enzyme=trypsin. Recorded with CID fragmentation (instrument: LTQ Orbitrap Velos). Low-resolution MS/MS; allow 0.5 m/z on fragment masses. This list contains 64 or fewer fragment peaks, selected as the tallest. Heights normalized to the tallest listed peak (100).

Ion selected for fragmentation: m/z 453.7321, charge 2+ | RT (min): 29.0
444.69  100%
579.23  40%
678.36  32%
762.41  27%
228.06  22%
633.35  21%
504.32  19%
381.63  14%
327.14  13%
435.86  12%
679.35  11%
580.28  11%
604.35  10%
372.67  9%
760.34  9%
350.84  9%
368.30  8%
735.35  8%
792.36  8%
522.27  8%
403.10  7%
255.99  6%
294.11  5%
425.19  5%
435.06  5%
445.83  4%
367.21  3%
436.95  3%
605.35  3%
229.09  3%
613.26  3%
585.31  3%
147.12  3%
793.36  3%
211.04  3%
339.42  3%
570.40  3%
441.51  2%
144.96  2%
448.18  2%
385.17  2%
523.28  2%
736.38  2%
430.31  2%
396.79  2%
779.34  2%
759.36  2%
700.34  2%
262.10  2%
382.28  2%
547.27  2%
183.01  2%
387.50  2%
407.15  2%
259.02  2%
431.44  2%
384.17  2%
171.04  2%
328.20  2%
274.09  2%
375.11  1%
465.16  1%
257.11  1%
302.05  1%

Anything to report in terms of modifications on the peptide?
Modifications to report: none.

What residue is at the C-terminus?
Residue: lysine (K).

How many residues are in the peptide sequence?
8 amino acid residues.

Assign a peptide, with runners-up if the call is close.
GSEEPLFK (99%)

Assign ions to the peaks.
147.12: y(1), 294.11: y(2), 504.32: y(4), 633.35: y(5), 762.41: y(6), 381.63: y(6)++, 425.19: y(7)++, 144.96: b(2), 403.10: b(4), 613.26: b(6), 760.34: b(7), 372.67: y(6)-H2O++, 255.99: b(3)-H2O, 385.17: b(4)-H2O, 585.31: a(6), 444.69: parent-H2O++